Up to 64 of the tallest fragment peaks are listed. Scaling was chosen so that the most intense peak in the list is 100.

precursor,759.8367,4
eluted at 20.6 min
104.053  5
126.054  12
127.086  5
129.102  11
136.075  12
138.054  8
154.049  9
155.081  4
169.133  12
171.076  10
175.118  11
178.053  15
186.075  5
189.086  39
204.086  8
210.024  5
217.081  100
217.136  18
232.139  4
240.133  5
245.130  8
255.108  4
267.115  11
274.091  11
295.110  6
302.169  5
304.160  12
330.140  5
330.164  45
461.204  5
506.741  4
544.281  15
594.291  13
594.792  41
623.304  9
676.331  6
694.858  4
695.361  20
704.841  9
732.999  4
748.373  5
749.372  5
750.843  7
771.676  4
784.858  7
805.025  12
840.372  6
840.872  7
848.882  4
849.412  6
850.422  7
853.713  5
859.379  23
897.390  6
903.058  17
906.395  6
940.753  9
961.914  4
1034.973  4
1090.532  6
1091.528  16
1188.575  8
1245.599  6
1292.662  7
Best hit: SEIMYTDEKQDQC(cam)GPLEKQH(cam)EEER
Estimated probability: 0.45
Other possibilities: SEIMYTDEKQDQC(cam)GPLEK(cam)QHEEER, probability 0.15; SEIMYTDEKQDQC(cam)GPLEKQHE(cam)EER, probability 0.05; SEIMYTDEKQDQC(cam)GPLEKQHEE(cam)ER, probability 0.05; something else, probability 0.30
The doubt is over which residue is modified.
Observed mass: 3035.318 Da
Assigned peaks for the first candidate: imm(M) at 104.053, internal GP-CO at 127.086, imm(Y) at 136.075, internal GP at 155.081, y1 at 175.118, a2 at 189.086, b2 at 217.081, internal IM-CO at 217.136, internal IM at 245.130, internal MY-CO at 267.115, internal MY at 295.110, a3 at 302.169, y2 at 304.160, b3 at 330.164, b4 at 461.204, y7++ at 506.741, y10++ at 676.331, y11++ at 704.841, y17+++ at 732.999, y12++ at 784.858, y19+++ at 805.025, y13-NH3++ at 840.372, y13-NH3++ 13C at 840.872, y13++ at 848.882, y20+++ at 859.379, y14-H2O++ at 897.390, y21+++ at 903.058, y14++ at 906.395, y22+++ at 940.753, y15-NH3++ at 961.914

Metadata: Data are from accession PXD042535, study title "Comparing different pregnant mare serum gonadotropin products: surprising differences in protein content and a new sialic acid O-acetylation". Sample from Equus caballus. Experimental condition: material: pregnant mare serum gonadotropin product; product: company A. The digest was prepared with trypsin. The experiment used Q Exactive as its mass spectrometer.